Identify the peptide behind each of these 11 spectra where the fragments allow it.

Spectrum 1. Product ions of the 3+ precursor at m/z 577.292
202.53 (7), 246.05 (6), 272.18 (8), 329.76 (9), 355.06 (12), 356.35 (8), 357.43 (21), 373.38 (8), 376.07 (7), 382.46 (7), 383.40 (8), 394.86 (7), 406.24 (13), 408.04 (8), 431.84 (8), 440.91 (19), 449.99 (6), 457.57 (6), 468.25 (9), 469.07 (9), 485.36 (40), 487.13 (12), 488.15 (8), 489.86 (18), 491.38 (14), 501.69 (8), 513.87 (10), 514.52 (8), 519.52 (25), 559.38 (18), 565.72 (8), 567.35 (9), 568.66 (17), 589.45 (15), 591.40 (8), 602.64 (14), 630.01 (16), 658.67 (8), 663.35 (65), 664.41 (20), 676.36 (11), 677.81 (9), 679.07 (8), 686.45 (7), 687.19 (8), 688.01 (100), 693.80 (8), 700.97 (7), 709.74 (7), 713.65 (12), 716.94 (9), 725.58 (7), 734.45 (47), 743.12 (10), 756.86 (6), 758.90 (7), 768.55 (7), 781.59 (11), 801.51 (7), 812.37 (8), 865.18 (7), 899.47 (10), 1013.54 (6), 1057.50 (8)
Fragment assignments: 246.05 y2, 356.35 b4, 485.36 y11-H3PO4^2, 487.13 y5, 489.86 y10-H2O^2, 663.35 b7, 664.41 b7 iso1, 679.07 y14-H2O^2, 686.45 b15^2, 688.01 y14^2, 693.80 b16-H3PO4^2, 734.45 b8, 743.12 b16^2, 758.90 y16^2, 801.51 y9-H3PO4, 812.37 y8, 899.47 y9
First choice: VNAAPPLAPSGS[Phospho]TGALAR
Assignment confidence: tentative
Alternatives: VNAAPPLAPSGST[Phospho]GALAR, speculative
Same sequence; the site is what is uncertain.

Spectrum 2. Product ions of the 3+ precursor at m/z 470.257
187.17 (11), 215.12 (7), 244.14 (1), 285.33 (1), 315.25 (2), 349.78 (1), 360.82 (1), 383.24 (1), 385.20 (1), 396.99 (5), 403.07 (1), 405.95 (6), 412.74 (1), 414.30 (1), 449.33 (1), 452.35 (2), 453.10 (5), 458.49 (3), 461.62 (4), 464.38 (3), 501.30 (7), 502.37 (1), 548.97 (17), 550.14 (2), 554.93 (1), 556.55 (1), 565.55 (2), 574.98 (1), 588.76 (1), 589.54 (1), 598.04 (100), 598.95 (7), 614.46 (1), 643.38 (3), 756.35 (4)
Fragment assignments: 187.17 a2, 215.12 b2, 405.95 b8-H3PO4^2, 458.49 b4, 464.38 p-H2O^3, 501.30 y5, 502.37 y5 iso1, 548.97 y11-H3PO4^2, 598.04 y11^2, 614.46 y6
First choice: TLSRGS[Phospho]ILSVAPK
Assignment confidence: good
Alternatives: TLS[Phospho]RGSILSVAPK, speculative
Same sequence; the site is what is uncertain.

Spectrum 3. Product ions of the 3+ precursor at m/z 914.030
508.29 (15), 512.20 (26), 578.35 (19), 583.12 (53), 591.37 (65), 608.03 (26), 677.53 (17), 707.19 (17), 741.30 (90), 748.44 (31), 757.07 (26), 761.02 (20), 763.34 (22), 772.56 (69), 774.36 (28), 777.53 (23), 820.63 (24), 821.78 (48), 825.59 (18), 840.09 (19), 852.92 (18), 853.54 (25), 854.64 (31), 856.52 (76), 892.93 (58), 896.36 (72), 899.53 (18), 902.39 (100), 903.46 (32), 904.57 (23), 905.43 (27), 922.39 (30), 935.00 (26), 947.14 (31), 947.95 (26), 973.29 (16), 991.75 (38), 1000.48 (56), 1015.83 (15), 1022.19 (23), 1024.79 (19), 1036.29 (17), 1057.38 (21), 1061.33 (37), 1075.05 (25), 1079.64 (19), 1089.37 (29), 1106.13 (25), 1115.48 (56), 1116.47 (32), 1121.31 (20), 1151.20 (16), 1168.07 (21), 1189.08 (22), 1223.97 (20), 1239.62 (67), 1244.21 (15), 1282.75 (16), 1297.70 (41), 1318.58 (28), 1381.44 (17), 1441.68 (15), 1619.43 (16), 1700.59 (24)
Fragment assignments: 512.20 y4, 583.12 y5, 741.30 y7, 761.02 b14-H2O^2, 763.34 b7-NH3, 820.63 b15^2, 821.78 b16-H3PO4^2, 899.53 y9, 1000.48 y10 or b19^2, 1024.79 y20^2, 1075.05 y21^2, 1079.64 b21^2, 1106.13 b22-H2O^2, 1168.07 y23^2, 1223.97 b24^2, 1297.70 b25^2
First choice: NYQADTSNDGAYS[Phospho]ATTTSASAAM[Oxidation]AM[Oxidation]K
Assignment confidence: speculative
Alternatives: NYQADTS[Phospho]NDGAYSATTTSASAAM[Oxidation]AM[Oxidation]K, speculative; NYQADT[Phospho]SNDGAYSATTTSASAAM[Oxidation]AM[Oxidation]K, speculative; NYQADTSNDGAYSATT[Phospho]TSASAAM[Oxidation]AM[Oxidation]K, speculative
Same sequence; the site is what is uncertain.

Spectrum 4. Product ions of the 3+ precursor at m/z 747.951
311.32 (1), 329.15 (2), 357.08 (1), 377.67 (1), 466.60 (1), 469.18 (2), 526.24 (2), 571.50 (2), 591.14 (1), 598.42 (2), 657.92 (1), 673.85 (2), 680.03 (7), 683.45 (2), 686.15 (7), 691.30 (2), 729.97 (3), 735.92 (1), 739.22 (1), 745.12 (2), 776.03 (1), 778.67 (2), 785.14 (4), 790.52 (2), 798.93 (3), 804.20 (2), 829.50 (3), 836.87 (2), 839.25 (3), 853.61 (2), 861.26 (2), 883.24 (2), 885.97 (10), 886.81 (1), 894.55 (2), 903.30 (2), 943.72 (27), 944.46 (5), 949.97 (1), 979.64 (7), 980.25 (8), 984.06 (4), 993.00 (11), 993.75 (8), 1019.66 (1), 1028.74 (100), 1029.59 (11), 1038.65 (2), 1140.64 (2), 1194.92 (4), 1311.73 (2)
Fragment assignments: 691.30 y6, 745.12 y13^2, 836.87 y15-H3PO4^2, 885.97 y15^2, 943.72 y16^2 or y17-H3PO4^2, 979.64 y18-H3PO4^2, 980.25 b9-H2O, 993.00 y17^2, 1028.74 y18^2
First choice: SVAVDS[Phospho]DEDM[Oxidation]FGDSDDEGKK
Assignment confidence: fair
Alternatives: SVAVDSDEDM[Oxidation]FGDS[Phospho]DDEGKK, speculative
Same sequence; the site is what is uncertain.

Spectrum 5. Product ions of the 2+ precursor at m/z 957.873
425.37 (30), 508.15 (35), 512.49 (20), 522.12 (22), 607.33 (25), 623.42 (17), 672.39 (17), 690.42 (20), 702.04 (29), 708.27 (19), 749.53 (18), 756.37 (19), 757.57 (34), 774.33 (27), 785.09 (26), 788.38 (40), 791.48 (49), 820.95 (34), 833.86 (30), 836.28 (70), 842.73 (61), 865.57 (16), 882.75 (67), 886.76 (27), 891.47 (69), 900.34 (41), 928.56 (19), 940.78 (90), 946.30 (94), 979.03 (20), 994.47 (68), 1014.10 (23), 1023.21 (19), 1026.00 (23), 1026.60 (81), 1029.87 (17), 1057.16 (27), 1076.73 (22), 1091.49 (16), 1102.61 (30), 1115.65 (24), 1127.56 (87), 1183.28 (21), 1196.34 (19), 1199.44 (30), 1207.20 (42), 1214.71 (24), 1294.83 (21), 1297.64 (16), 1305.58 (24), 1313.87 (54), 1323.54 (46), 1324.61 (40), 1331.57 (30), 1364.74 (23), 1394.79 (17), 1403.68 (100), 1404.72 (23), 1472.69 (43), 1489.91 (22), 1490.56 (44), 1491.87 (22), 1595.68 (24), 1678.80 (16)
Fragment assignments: 425.37 b4, 512.49 b5, 690.42 b7-H2O, 708.27 b7, 791.48 b8-H3PO4, 928.56 y9-H3PO4, 1026.60 y9, 1115.65 b10, 1207.20 y10, 1214.71 b11, 1305.58 y12-H3PO4, 1313.87 b12, 1403.68 y12, 1404.72 y12 iso1, 1490.56 y13, 1595.68 b14
First choice: QQPASPVT[Phospho]PEVVS[Phospho]DADD
Assignment confidence: tentative
Alternatives: QQPAS[Phospho]PVTPEVVS[Phospho]DADD, speculative
Same sequence; the site is what is uncertain.

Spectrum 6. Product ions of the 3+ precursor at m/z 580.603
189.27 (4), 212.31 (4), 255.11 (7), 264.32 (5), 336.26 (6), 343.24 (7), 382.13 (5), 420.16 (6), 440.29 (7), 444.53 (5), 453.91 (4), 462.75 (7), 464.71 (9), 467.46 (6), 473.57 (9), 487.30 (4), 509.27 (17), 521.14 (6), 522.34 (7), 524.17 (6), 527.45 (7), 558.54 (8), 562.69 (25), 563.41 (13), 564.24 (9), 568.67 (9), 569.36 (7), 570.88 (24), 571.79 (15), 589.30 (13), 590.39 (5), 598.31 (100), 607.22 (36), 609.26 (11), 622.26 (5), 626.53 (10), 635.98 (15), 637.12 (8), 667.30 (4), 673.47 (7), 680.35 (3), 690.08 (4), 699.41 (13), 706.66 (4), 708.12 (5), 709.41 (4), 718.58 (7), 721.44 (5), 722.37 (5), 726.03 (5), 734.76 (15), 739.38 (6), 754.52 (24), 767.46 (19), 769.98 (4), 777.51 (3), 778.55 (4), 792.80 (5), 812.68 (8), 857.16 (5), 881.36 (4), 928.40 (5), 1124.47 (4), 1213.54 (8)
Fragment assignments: 189.27 b2, 264.32 y5^2, 343.24 y3, 420.16 b5, 464.71 b11^2, 509.27 y5-H2O, 527.45 y5, 558.54 b14-H3PO4^2, 562.69 b13-H2O^2, 598.31 y6, 607.22 b14^2, 699.41 y7, 734.76 b17^2 or b18-H3PO4^2, 767.46 y17-H2O^2, 812.68 y8, 928.40 b11, 1124.47 b13-H2O, 1213.54 b14
First choice: TSSSGGT[Phospho]AGAALTAPSAPR
Assignment confidence: speculative
Alternatives: TSS[Phospho]SGGTAGAALTAPSAPR, speculative; TSSS[Phospho]GGTAGAALTAPSAPR, speculative; T[Phospho]SSSGGTAGAALTAPSAPR, speculative
Same sequence; the site is what is uncertain.

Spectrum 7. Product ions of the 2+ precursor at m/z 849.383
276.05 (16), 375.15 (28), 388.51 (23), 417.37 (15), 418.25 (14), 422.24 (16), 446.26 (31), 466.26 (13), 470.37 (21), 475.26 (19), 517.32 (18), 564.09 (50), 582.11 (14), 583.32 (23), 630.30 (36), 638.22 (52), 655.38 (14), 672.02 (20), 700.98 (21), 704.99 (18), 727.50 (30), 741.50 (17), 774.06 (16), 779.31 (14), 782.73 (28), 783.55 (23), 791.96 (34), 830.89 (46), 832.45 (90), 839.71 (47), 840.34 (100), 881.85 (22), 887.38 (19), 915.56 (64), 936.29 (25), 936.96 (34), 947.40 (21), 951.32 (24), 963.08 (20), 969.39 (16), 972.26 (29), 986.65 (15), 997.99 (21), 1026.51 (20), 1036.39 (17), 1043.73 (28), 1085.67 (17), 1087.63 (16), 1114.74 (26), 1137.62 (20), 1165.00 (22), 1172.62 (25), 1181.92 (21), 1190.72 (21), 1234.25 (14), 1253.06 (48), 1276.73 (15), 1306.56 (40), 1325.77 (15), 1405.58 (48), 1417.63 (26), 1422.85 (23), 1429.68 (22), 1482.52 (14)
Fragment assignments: 276.05 y2, 375.15 y3, 446.26 y4, 517.32 y5, 630.30 y6, 638.22 b5-NH3, 655.38 b5, 915.56 y9, 936.29 b8-NH3, 1026.51 y10-NH3, 1043.73 y10, 1172.62 y11, 1306.56 b12-NH3, 1405.58 b13-NH3, 1482.52 y13
First choice: QST[Phospho]EEQGLDLAAVEK
Assignment confidence: tentative
Alternatives: QS[Phospho]TEEQGLDLAAVEK, tentative
Same sequence; the site is what is uncertain.

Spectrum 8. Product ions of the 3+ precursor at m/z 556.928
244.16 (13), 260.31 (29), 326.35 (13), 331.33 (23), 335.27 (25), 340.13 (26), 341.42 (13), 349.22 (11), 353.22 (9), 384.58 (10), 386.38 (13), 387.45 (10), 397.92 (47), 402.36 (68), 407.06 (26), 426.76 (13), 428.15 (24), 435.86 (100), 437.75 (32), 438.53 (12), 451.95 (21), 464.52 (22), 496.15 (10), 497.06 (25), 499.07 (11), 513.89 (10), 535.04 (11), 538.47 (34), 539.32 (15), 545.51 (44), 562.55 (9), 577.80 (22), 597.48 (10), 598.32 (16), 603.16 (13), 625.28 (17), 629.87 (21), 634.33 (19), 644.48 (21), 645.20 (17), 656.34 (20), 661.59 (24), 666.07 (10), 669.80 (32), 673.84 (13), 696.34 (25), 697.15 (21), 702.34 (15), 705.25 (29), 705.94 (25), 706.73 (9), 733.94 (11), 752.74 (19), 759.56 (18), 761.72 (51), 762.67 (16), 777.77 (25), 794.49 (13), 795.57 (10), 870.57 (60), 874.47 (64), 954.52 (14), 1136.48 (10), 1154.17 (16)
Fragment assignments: 260.31 y2, 331.33 y3, 349.22 b7-H3PO4^2, 353.22 b3-H2O, 402.36 y4, 407.06 b8-H3PO4^2, 437.75 y8^2, 464.52 b9-H3PO4^2, 577.80 b10^2, 598.32 b6-H3PO4, 634.33 b11^2, 644.48 y6, 656.34 b13-H3PO4^2, 669.80 b12^2, 696.34 b6, 759.56 y7, 761.72 b14^2, 874.47 y8, 1136.48 b10-H2O
First choice: QLES[Phospho]GTVDDELAALK
Assignment confidence: firm

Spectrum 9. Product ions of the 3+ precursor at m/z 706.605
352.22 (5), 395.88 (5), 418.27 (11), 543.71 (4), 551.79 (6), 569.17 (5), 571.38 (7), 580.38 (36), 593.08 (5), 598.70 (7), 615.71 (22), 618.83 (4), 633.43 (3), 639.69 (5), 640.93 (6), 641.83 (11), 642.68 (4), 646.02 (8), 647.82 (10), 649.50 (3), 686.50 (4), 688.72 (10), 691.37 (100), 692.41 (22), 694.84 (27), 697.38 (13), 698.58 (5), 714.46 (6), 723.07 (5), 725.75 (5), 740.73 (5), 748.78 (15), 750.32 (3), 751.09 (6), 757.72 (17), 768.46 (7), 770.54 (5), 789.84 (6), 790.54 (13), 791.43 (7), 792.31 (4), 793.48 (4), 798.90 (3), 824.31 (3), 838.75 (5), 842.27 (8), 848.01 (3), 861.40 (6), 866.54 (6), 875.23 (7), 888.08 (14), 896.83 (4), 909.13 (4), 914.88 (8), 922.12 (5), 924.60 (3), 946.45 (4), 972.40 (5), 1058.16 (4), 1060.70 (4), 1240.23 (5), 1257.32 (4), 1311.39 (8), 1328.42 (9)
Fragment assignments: 352.22 b4-H2O, 418.27 y3, 551.79 b10-H3PO4^2, 580.38 b11-H3PO4^2, 615.71 b12-H3PO4^2, 633.43 y11-H3PO4^2, 691.37 y5, 692.41 y5 iso1, 714.46 b13^2, 748.78 b14-H2O^2, 757.72 b14^2, 790.54 y6, 791.43 y6 iso1, 824.31 b8-H3PO4, 861.40 y7, 924.60 y15^2, 946.45 y17-H3PO4^2, 972.40 b17^2, 1257.32 b11, 1311.39 b12-NH3, 1328.42 b12
First choice: QAAVT[Phospho]M[Oxidation]GS[Phospho]YDGAVSWNER
Assignment confidence: fair
Alternatives: QAAVT[Phospho]M[Oxidation]GSY[Phospho]DGAVSWNER, speculative; QAAVTM[Oxidation]GS[Phospho]Y[Phospho]DGAVSWNER, speculative
Same sequence; the site is what is uncertain.

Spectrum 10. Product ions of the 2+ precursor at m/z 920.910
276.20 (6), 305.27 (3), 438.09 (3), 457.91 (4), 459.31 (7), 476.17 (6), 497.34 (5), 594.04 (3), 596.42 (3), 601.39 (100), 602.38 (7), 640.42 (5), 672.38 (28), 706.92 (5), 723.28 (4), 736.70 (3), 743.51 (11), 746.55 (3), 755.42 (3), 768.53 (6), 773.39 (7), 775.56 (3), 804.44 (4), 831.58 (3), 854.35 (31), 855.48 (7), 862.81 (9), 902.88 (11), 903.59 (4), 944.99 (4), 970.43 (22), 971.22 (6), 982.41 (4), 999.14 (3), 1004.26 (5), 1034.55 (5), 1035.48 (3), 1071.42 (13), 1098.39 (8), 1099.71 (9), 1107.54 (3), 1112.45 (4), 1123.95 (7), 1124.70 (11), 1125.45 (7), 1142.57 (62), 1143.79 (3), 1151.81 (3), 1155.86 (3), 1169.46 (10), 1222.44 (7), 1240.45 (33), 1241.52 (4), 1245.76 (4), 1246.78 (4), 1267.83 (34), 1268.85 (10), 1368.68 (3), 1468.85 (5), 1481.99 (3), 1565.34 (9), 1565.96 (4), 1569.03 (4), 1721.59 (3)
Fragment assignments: 276.20 y2, 476.17 b5-H3PO4, 601.39 y5, 602.38 y5 iso1, 672.38 y6, 743.51 y7, 768.53 y14^2, 773.39 b8-H3PO4, 854.35 y8-NH3 or b8-NH3, 970.43 b9 or y9, 1071.42 b11-H3PO4, 1098.39 b10, 1099.71 y10, 1142.57 b12-H3PO4, 1169.46 b11, 1222.44 b12-H2O, 1240.45 b12, 1241.52 b12 iso1, 1267.83 y12, 1268.85 y12 iso1, 1368.68 y13
First choice: SAM[Oxidation]S[Phospho]TPAEVQAAPLDTR
Assignment confidence: tentative
Alternatives: S[Phospho]AM[Oxidation]STPAEVQAAPLDTR, speculative; SAM[Oxidation]ST[Phospho]PAEVQAAPLDTR, speculative
Same sequence; the site is what is uncertain.

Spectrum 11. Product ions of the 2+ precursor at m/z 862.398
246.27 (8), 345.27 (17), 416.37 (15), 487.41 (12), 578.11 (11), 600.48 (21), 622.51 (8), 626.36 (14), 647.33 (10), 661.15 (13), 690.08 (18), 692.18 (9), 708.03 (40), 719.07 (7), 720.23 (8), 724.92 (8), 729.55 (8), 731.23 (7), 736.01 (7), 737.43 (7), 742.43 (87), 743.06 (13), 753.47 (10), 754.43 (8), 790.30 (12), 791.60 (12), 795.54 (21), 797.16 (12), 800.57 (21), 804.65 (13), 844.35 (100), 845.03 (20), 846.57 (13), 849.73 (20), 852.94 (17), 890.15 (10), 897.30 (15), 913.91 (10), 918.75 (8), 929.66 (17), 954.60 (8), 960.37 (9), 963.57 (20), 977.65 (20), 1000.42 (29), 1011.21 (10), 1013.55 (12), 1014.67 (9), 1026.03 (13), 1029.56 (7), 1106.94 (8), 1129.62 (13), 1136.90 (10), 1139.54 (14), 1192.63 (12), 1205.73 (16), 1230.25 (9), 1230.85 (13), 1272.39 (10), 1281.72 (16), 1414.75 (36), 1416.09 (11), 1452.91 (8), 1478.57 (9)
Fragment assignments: 246.27 y2, 345.27 y3, 416.37 y4, 487.41 y5, 600.48 y6, 626.36 b7-H3PO4, 708.03 y14^2, 729.55 y7, 742.43 y15-H3PO4^2, 791.60 y15^2, 795.54 b8, 800.57 y8, 929.66 y9, 1000.42 y10, 1129.62 y11, 1139.54 b12-H3PO4, 1230.85 y12, 1281.72 b14-H3PO4, 1414.75 y14, 1478.57 b15
First choice: AAS[Phospho]PSTEAEAELAAVAR
Assignment confidence: firm

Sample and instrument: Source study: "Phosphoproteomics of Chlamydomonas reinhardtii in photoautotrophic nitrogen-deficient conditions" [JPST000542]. Cleavage enzyme: trypsin. Data were collected on LTQ Orbitrap. Low-resolution MS/MS; allow 0.5 m/z on fragment masses.